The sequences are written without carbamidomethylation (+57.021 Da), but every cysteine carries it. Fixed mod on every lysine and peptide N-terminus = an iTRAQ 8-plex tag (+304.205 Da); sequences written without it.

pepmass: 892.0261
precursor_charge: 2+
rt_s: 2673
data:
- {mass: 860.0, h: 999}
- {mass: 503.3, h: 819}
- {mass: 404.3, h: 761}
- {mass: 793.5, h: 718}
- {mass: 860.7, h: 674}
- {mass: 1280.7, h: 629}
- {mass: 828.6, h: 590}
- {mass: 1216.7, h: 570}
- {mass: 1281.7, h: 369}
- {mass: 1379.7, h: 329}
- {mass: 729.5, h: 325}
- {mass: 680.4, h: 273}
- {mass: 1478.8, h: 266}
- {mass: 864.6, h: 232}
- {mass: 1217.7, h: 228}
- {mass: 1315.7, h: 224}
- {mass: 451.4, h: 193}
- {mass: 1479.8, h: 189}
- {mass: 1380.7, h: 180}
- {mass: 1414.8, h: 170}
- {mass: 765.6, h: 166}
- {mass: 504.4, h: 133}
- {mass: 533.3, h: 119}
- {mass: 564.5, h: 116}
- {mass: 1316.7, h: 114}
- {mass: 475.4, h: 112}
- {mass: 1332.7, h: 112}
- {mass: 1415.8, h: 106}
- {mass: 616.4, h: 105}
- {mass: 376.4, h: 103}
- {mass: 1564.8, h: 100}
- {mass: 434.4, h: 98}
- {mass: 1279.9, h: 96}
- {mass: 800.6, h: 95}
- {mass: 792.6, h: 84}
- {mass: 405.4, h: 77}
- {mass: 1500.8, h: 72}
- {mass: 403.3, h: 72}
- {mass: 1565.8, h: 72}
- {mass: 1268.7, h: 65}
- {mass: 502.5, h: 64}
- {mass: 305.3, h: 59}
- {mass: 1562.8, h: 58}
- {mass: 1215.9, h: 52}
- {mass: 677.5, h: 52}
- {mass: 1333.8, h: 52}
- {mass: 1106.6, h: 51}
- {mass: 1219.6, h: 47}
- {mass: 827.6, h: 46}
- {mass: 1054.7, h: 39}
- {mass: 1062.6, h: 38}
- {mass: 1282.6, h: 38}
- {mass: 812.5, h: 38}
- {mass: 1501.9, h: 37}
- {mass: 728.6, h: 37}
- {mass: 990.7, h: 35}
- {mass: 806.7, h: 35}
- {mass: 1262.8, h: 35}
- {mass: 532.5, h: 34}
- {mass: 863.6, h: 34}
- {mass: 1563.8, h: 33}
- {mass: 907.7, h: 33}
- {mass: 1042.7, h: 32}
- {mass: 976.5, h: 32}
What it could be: {"VVPEM(ox)TEILK": "almost certain, 99%"}
Mods: oxidation on M5; Elemental formula: C66[13C]14H139N17[15N]2O23S; Calculated monoisotopic mass: 1782.0422 Da; Error: -2.6 ppm; Protein match: Electron transfer flavoprotein subunit alpha, mitochondrial (Etfa, P13803); Residues: 322-331; Neutral mass: 1782.038 Da; Order not shown by the fragments: P3-E4
Explained peaks:
451.4 y_1
564.5 y_2
677.5 y_3
806.7 y_4
907.7 y_5
1054.7 y_6
1280.7 y_8
1379.7 y_9
404.3 b_1
503.3 b_2
729.5 b_4
1106.6 b_7
1219.6 b_8
1332.7 b_9
434.4 y_1-NH3
1262.8 y_8-H2O
376.4 a_1
475.4 a_2
405.4 b_1 iso1
504.4 b_2 iso1
1281.7 y_8 iso1
1333.8 b_9 iso1
1380.7 y_9 iso1

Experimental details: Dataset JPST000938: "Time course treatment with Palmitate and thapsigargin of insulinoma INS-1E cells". Taxonomy: Rattus rattus. Sample conditions: material: INS-1E insulinoma cells; strain: INS-1E. Protease for the digest: trypsin. The peptide ions were fragmented by CID; the mass spectrometer was LTQ Orbitrap Velos. Fragment m/z values are accurate only to about 0.5.